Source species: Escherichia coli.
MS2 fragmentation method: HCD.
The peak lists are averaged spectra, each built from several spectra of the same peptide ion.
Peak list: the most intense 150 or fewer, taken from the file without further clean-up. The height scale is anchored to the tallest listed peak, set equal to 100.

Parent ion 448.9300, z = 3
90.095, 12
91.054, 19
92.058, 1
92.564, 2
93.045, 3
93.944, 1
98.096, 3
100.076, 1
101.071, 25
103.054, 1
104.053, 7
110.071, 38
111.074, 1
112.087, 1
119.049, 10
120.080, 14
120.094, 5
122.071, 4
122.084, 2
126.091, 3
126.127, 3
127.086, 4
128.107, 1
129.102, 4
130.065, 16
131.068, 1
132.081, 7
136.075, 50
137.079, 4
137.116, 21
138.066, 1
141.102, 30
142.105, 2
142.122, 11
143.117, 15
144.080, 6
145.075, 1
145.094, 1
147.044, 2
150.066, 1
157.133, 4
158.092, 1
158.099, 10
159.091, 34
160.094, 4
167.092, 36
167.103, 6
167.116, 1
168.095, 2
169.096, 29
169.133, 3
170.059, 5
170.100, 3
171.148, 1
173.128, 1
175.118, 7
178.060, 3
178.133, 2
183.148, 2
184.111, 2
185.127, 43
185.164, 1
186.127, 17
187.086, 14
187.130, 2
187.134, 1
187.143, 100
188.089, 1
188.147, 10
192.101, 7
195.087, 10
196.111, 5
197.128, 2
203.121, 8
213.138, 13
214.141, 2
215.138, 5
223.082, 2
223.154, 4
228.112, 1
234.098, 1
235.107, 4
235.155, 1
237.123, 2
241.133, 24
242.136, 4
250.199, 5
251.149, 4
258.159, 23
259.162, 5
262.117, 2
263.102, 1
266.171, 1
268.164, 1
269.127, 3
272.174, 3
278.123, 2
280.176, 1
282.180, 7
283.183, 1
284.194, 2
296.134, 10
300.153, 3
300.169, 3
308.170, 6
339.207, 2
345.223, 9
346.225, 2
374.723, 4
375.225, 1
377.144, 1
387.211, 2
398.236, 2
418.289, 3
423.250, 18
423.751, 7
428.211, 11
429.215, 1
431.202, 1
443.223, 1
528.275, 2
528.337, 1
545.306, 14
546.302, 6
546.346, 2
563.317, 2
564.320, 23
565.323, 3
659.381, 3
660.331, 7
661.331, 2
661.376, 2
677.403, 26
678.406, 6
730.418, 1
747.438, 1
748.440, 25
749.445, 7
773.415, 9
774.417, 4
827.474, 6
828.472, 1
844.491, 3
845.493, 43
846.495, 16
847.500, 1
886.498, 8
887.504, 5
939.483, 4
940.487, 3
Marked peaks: {"101.07": "immonium Q", "159.09": "immonium W", "160.09": "immonium W isotope", "167.12": "y1-H2O", "185.13": "y1", "187.14": "a2", "188.15": "a2 isotope", "197.13": "b2-H2O", "215.14": "b2", "268.16": "internal-VPA", "282.18": "internal-PAL", "283.18": "internal-PAL isotope", "300.15": "y2", "339.21": "y5(2+)", "374.72": "y6(2+)", "375.23": "y6(2+) isotope", "418.29": "internal-PALK(+8.01)", "423.25": "y7(2+)", "423.75": "y7(2+) isotope", "428.21": "y3", "429.22": "y3 isotope", "546.30": "y4-H2O", "546.35": "internal-PALK(+8.01)Q", "564.32": "y4", "565.32": "y4 isotope", "661.38": "internal-PALK(+8.01)QD", "677.40": "y5", "678.41": "y5 isotope", "748.44": "y6", "749.45": "y6 isotope", "827.47": "y7-H2O", "828.47": "y7-H2O isotope", "845.49": "y7", "846.50": "y7 isotope", "847.50": "y7 2nd isotope"}
Candidate: TLWVPALK(+8.01)QDR(+10.01)
How sure: confident
Molecular formula: C49[13C]12H99N11[15N]6O16 | Calculated mass: 1343.7680 Da | Intensity explained: 39% | Species: Escherichia coli | Order taken from the database: T1-L2, W3-V4